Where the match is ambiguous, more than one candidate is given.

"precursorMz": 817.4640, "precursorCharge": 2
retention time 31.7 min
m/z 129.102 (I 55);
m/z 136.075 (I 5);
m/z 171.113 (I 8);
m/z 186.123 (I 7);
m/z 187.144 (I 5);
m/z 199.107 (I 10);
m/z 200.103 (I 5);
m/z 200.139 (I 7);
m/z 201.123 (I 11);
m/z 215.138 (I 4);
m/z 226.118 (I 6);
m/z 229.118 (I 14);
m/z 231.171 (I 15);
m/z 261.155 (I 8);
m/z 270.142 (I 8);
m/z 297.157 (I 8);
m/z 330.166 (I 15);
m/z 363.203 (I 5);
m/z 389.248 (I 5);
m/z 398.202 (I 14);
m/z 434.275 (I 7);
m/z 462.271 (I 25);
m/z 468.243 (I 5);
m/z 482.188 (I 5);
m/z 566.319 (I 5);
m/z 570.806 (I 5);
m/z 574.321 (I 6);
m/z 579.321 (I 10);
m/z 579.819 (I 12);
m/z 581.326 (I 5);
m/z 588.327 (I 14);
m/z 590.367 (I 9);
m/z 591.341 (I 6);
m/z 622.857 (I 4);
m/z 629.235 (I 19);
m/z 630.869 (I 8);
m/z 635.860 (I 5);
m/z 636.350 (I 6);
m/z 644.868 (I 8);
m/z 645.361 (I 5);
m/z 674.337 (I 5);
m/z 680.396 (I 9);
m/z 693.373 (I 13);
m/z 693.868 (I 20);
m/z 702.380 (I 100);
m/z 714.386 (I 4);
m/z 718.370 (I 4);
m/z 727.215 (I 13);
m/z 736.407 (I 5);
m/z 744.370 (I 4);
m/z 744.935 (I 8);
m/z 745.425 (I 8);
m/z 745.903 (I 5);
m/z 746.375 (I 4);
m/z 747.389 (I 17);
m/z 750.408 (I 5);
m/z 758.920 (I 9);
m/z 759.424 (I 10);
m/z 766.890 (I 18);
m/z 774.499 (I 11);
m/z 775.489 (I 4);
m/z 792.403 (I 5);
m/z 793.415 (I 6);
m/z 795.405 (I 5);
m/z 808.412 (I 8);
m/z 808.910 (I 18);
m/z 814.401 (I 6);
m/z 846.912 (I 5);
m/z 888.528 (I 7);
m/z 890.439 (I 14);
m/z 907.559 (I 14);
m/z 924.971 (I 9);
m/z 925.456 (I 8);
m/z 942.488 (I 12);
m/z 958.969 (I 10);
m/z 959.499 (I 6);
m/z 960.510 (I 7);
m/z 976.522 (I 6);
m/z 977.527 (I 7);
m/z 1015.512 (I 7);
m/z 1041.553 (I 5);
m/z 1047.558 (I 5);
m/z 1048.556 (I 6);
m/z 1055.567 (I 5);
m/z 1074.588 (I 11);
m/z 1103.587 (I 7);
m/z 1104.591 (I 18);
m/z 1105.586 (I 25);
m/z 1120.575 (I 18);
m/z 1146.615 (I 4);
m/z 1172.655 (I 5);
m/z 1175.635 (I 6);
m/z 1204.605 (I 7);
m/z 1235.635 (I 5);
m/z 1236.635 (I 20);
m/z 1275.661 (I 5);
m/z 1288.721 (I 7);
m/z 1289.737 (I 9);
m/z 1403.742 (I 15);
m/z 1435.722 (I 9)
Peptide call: KAYVKLANGETLDLV
P(correct): 99%
Calculated monoisotopic mass: 1632.9087 Da; Error: +2.9 ppm; Matched intensity: 36%; Cleavages seen: 11 of 14; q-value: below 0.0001; Protein match: Large ribosomal subunit protein uL23 (rplW, B2UMT8); Protein positions: 80-94; Organism: Akkermansia muciniphila; Precursor neutral mass: 1632.913 Da
Peak assignments: immonium Y (136.075), b2 (200.139), y2 (231.171), internal TLD (330.166), b3 (363.203), a4 (434.275), b4 (462.271), b11-H2O++ (579.321), b11-NH3++ (579.819), b11++ (588.327), b5 (590.367), b12-H2O++ (635.860), b12-NH3++ (636.350), b12++ (644.868), b13-H2O++ (693.373), b13-NH3++ (693.868), b13++ (702.380), b14-NH3++ (750.408), b14++ (758.920), b14++ 13C (759.424), b7 (774.499), b8 (888.528), b10 (1074.588), y11 (1172.655), b11 (1175.635), b12 (1288.721), b13 (1403.742)

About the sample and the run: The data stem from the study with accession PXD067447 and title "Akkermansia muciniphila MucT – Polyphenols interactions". The sample was prepared from Akkermansia muciniphila ATCC BAA-835. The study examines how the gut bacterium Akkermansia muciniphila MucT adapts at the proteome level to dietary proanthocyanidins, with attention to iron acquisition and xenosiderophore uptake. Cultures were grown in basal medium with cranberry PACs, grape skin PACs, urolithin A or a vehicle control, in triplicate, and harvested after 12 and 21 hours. Recorded for this sample: strain: MucT (ATCC BAA-835); material: cells; medium: basal medium; treatment: vehicle control; time: 21 h. The protease used was trypsin. Which instrument and fragmentation? Orbitrap Exploris 480 and HCD.